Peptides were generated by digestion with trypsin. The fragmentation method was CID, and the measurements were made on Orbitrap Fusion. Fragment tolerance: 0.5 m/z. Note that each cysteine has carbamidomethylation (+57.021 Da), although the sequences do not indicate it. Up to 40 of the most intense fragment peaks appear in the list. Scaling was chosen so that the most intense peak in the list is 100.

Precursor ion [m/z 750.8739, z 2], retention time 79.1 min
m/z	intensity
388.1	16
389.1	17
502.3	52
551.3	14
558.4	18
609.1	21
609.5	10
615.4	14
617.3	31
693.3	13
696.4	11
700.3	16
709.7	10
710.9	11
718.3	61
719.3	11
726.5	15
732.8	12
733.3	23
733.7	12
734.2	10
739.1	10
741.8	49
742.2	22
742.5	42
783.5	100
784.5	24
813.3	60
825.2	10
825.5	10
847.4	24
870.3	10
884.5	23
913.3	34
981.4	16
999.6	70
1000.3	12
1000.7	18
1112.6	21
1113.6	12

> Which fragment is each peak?
| m/z | ion |
|---|---|
| 388.1 | y3+ |
| 502.3 | y4+ |
| 615.4 | y5+ |
| 783.5 | y7+ |
| 884.5 | y8+ |
| 999.6 | y9+ |
| 1112.6 | y10+ |
| 389.1 | b4+ |
| 617.3 | b6+ |
| 718.3 | b7+ |
| 700.3 | b7-H2O+ |
| 741.8 | parent-H2O++ |
| 719.3 | b7+ isotope |
| 784.5 | y7+ isotope |

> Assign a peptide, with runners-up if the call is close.
AGMEIDTPALNVNR
Match probability: 0.99

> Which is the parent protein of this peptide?
Uncharacterized protein (AB1Y20_002845, A0AB34JAB4), residues 75 to 88.